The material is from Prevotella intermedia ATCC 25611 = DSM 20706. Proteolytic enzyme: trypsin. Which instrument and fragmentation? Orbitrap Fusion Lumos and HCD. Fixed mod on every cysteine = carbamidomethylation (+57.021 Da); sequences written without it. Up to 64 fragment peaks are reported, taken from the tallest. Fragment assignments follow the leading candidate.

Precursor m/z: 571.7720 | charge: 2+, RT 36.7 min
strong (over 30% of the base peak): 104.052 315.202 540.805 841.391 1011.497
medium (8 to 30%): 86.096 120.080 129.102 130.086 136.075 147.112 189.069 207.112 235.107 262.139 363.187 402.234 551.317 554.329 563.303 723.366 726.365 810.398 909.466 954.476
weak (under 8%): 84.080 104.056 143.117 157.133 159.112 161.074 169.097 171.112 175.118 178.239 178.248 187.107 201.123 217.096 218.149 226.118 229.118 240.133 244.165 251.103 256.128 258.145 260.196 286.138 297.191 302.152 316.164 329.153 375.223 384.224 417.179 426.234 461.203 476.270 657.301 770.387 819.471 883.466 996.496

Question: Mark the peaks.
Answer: 147.11 = y1 +K, 363.19 = y3 +SE, 476.27 = y4 +L, 563.30 = y5 +S, 726.37 = y6 +Y, 841.39 = y7 +D, 954.48 = y8 +L, 1011.50 = y9 +G, 189.07 = b2 +MG, 302.15 = b3 +L, 417.18 = b4 +D, 129.10 = y1-18, 130.09 = y1-17, 258.15 = y2-18, 161.07 = a2, 286.14 = int. GLD, 84.08 = imm. K-17, 86.10 = imm. L/I, 104.05 = imm. M, 136.08 = imm. Y

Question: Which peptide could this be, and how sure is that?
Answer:
  MGLDYSLSEK	firm, 99%

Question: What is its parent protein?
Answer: Peptidase M16 (CTM58_01135, A0A2M8TSA9), residues 904 to 913; the same sequence is also encoded elsewhere (other genes: 13).

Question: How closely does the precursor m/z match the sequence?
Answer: Error in ppm: -2.7 (calculated m/z 571.7735).

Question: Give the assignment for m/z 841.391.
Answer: The annotation at m/z 841.391 is y7, which stands for the last 7 residues (DYSLSEK), charge 1+.

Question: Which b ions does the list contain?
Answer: b2, b3 and b4.